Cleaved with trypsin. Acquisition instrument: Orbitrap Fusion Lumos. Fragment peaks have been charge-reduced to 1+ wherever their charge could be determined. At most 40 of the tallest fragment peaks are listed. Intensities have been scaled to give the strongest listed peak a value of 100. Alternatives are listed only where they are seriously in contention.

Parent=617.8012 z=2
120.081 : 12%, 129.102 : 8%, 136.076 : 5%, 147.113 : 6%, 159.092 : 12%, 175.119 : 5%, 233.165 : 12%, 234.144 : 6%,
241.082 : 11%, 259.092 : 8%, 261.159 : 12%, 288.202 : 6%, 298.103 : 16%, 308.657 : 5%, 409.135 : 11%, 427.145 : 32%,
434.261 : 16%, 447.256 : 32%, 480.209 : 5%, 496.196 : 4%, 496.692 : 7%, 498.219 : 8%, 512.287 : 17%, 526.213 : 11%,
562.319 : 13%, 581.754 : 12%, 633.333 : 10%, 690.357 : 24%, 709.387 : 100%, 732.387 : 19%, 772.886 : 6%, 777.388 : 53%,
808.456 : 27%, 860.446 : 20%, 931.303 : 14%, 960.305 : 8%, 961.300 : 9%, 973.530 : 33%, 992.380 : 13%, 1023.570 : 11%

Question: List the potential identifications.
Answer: [Gln->pyro-Glu]-QGEEVFQSLSK
Estimated probability: 99%
Lower-ranked matches: none

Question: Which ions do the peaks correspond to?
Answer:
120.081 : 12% imm F, 129.102 : 8% y(1)-H2O, 136.076 : 5% unknown, 147.113 : 6% y(1), 159.092 : 12% unknown, 175.119 : 5% unknown, 233.165 : 12% unknown, 234.144 : 6% y(2),
241.082 : 11% unknown, 259.092 : 8% unknown, 261.159 : 12% unknown, 288.202 : 6% unknown, 298.103 : 16% b(3), 308.657 : 5% unknown, 409.135 : 11% b(4)-H2O, 427.145 : 32% b(4),
434.261 : 16% y(4), 447.256 : 32% unknown, 480.209 : 5% unknown, 496.196 : 4% unknown, 496.692 : 7% unknown, 498.219 : 8% a(5), 512.287 : 17% unknown, 526.213 : 11% b(5),
562.319 : 13% y(5), 581.754 : 12% unknown, 633.333 : 10% unknown, 690.357 : 24% unknown, 709.387 : 100% y(6), 732.387 : 19% unknown, 772.886 : 6% unknown, 777.388 : 53% unknown,
808.456 : 27% y(7), 860.446 : 20% unknown, 931.303 : 14% unknown, 960.305 : 8% unknown, 961.300 : 9% unknown, 973.530 : 33% unknown, 992.380 : 13% unknown, 1023.570 : 11% unknown

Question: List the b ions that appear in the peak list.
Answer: b3, b4 and b5.

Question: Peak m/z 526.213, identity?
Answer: m/z 526.213 is assigned as b(5), that is, the first 5 residues (QGEEV), charge 1+.

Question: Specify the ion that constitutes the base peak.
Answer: The peak at m/z 709.387 is y(6): the last 6 residues (FQSLSK), charge 1+.